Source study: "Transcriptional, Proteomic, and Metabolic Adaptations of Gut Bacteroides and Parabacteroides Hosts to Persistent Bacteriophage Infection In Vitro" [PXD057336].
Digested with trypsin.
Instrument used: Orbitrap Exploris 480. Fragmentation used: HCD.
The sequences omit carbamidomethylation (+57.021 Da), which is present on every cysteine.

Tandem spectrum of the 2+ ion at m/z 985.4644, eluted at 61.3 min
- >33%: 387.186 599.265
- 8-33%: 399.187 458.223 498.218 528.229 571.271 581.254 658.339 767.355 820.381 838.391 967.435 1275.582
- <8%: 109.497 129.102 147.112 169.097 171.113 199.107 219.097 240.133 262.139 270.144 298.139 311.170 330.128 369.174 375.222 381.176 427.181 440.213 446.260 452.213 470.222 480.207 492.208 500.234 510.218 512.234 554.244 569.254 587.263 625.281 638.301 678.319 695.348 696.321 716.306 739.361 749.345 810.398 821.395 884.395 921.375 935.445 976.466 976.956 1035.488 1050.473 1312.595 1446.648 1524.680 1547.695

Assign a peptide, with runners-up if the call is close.
KFFTGNPQDNYPDALDK - 99%

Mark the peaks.
581.254 y10-NH3^2+
1275.582 y11
658.339 y6
696.321 b12-H2O^2+
678.319 b6-NH3
129.102 y1-H2O
1312.595 b11
976.956 precursor-NH3^2+
695.348 b6
262.139 y2
446.260 y4
935.445 y8
147.112 y1
821.395 y7
1446.648 y13
1547.695 y14
1035.488 b9
976.466 precursor-H2O^2+
375.222 y3
638.301 y11^2+
512.234 int. PDALD
1524.680 b13
1050.473 y9